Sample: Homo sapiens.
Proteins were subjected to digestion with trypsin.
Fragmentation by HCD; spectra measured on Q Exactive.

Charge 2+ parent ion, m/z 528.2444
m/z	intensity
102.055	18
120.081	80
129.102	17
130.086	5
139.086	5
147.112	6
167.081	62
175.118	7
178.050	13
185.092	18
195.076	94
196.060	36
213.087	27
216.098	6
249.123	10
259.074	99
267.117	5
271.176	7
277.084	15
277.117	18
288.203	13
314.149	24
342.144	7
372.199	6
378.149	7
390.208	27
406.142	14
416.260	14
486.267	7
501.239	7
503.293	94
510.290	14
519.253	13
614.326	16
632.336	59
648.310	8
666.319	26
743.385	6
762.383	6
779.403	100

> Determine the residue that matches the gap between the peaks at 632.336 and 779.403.
Observed 147.067, residue mass 147.068, matched to phenylalanine (F).

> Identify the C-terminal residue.
Leucine or isoleucine (L/I).

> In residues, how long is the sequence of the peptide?
8 residues in total.

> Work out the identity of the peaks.
288.203 y2 | 416.260 y3 | 503.293 y4 | 632.336 y5 | 779.403 y6 | 390.208 y6^2 | 277.084 b2 | 271.176 y2-NH3 | 486.267 y4-NH3 | 614.326 y5-H2O | 762.383 y6-NH3 | 213.087 b2-CH4SO | 259.074 b2-H2O | 406.142 b3-H2O | 102.055 a1 | 216.098 internal SQ | 249.123 internal FE-CO | 277.117 internal FE | 372.199 internal SQR | 501.239 internal ESQR | 120.081 imm. F

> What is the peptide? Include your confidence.
EM(+15.99)FESQRI, probability 0.99

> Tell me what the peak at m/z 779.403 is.
m/z 779.403 is identified as y6, representing the last 6 residues (FESQRI), charge 1+.

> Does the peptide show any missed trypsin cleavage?
Total missed: 1 (after R7).

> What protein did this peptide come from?
Forkhead box protein C1 (FOXC1, Q12948), residues 509 to 516.

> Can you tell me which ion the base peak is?
The signal at m/z 779.403 corresponds to y6, namely the last 6 residues (FESQRI), charge 1+.